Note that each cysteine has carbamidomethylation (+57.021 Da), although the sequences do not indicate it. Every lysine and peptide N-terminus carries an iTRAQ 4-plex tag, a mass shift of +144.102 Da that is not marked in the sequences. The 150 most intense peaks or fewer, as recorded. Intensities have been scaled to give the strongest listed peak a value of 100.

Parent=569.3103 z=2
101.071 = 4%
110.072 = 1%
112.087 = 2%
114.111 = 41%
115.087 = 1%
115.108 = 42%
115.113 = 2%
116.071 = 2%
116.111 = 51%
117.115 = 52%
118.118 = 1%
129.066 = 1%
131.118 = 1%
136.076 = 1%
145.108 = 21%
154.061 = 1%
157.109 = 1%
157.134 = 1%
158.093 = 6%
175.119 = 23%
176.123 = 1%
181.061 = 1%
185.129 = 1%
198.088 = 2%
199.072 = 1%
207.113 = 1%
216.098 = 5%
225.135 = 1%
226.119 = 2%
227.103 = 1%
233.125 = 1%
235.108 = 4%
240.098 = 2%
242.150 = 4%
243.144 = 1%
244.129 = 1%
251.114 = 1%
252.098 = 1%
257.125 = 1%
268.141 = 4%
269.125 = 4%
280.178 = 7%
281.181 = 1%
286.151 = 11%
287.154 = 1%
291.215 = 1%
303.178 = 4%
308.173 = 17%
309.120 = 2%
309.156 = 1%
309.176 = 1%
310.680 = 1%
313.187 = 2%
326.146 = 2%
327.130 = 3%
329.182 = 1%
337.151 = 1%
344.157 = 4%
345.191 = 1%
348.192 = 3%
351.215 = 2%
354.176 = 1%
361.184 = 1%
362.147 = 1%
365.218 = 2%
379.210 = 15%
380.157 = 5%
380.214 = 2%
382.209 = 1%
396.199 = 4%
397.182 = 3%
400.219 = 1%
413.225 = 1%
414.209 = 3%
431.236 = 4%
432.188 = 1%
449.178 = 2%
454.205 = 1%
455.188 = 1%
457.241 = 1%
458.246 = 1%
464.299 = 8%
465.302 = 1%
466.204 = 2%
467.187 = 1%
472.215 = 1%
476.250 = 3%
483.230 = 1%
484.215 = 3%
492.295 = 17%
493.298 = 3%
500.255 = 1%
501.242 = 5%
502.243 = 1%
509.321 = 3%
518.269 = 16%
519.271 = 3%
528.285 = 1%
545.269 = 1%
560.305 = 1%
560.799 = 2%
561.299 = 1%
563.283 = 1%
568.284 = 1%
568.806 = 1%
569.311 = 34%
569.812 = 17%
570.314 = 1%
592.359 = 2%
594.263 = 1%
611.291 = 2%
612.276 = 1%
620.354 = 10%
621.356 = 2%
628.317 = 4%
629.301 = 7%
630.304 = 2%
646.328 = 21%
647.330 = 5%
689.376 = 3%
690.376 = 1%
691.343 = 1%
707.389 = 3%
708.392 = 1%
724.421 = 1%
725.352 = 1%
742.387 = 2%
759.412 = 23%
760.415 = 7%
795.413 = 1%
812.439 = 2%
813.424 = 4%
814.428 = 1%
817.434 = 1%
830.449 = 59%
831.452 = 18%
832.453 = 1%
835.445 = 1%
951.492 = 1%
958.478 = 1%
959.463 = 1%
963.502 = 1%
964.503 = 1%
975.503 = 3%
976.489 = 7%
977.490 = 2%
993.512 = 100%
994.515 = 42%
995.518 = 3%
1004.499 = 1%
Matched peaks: {"175.119": "y1", "303.178": "y2", "431.236": "y3", "518.269": "y4", "646.328": "y5", "759.412": "y6", "830.449": "y7", "308.173": "b1", "379.210": "b2", "492.295": "b3", "620.354": "b4", "707.389": "b5", "835.445": "b6", "963.502": "b7", "157.109": "y1-H2O", "158.093": "y1-NH3", "286.151": "y2-NH3", "413.225": "y3-H2O", "414.209": "y3-NH3", "500.255": "y4-H2O", "501.242": "y4-NH3", "628.317": "y5-H2O", "629.301": "y5-NH3", "742.387": "y6-NH3", "812.439": "y7-H2O", "813.424": "y7-NH3", "689.376": "b5-H2O", "817.434": "b6-H2O", "280.178": "a1", "351.215": "a2", "464.299": "a3", "592.359": "a4", "560.305": "precursor-H2O^2+", "560.799": "precursor-NH3^2+", "569.311": "precursor^2+", "157.134": "int AL-CO", "185.129": "int AL", "198.088": "int QS-H2O", "216.098": "int QS", "242.150": "int LQ", "257.125": "int QQ", "313.187": "int ALQ", "326.146": "int QSQ-H2O", "329.182": "int LQS", "344.157": "int QSQ", "400.219": "int ALQS", "457.241": "int LQSQ", "472.215": "int QSQQ", "101.071": "Imm-Q", "112.087": "Imm-R-NH3", "136.076": "Imm-Y", "145.108": "cleaved tag", "114.111": "reporter", "115.108": "reporter", "115.113": "reporter", "116.111": "reporter", "117.115": "reporter", "118.118": "reporter isotope", "176.123": "y1 isotope", "281.181": "a1 isotope", "287.154": "y2-NH3 isotope", "309.176": "b1 isotope", "380.214": "b2 isotope", "465.302": "a3 isotope", "493.298": "b3 isotope", "502.243": "y4-NH3 isotope", "519.271": "y4 isotope", "561.299": "precursor-NH3^2+ isotope", "569.812": "precursor^2+ isotope", "570.314": "precursor^2+ 2nd isotope", "621.356": "b4 isotope", "630.304": "y5-NH3 isotope", "647.330": "y5 isotope", "690.376": "b5-H2O isotope", "708.392": "b5 isotope", "760.415": "y6 isotope", "814.428": "y7-NH3 isotope", "831.452": "y7 isotope", "832.453": "y7 2nd isotope", "964.503": "b7 isotope"}
Assignment: YALQSQQR
Conf.: confident
Calculated monoisotopic mass: 1136.6060 Da
Precursor mass error: +0.0 ppm
From protein: 3-ketoacyl-CoA thiolase, mitochondrial (Acaa2, Q8BWT1)
Location: 182-189
Residues the ladder does not order: none

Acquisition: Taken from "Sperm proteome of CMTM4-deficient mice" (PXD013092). Species of origin: Mus musculus. Experimental condition: material: sperm; itraq mix: Cmtm4 knockout and wild type. Protease used: trypsin. MS instrument: Q Exactive.